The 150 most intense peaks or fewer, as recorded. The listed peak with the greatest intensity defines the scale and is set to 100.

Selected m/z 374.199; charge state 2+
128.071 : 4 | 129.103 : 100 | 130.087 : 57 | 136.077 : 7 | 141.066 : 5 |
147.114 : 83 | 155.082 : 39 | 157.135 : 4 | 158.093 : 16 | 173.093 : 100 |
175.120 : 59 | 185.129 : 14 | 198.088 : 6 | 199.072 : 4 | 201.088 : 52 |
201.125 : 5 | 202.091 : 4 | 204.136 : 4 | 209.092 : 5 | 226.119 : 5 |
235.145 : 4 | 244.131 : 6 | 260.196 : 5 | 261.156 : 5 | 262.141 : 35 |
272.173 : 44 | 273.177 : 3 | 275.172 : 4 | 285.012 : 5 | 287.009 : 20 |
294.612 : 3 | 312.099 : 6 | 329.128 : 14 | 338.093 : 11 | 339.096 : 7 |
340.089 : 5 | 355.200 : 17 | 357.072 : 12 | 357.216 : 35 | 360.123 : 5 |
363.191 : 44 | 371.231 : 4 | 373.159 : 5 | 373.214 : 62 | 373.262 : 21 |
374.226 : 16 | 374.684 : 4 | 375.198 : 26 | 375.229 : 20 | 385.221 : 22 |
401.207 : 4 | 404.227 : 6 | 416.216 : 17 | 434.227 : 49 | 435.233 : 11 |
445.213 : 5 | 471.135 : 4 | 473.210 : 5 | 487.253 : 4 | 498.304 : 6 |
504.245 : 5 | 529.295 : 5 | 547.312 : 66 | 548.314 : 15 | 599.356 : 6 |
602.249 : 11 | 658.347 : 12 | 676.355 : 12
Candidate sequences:
1) AELATDK	firm
Mods: none | Chemical formula: C31H54N8O13 | Calculated monoisotopic mass: 746.3810 Da | Matched intensity: 53% | Cleavages seen: 6 of 6 | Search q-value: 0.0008 | Organism: Arabidopsis thaliana | Neutral mass: 746.383 Da | Stretches of unproven order: none
Assignments:
147.114  y1
262.141  y2
363.191  y3
434.227  y4
547.312  y5
676.355  y6
201.088  b2
129.103  y1-H2O
130.087  y1-NH3
244.131  y2-H2O
416.216  y4-H2O
658.347  y6-H2O
173.093  a2
157.135  int(LA-CO)
185.129  int(LA)
401.207  int(LATD)
202.091  b2 isotope
435.233  y4 isotope
548.314  y5 isotope

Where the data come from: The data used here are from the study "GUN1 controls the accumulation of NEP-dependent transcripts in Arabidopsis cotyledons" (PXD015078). The sample was sourced from Arabidopsis thaliana. Sample conditions: strain: Col-0; genotype: wild type; material: seedlings (cotyledons); treatment: lincomycin; time: 6 days after sowing; extract: soluble protein fraction. Enzyme used for proteolysis: trypsin. Which instrument? Q Exactive.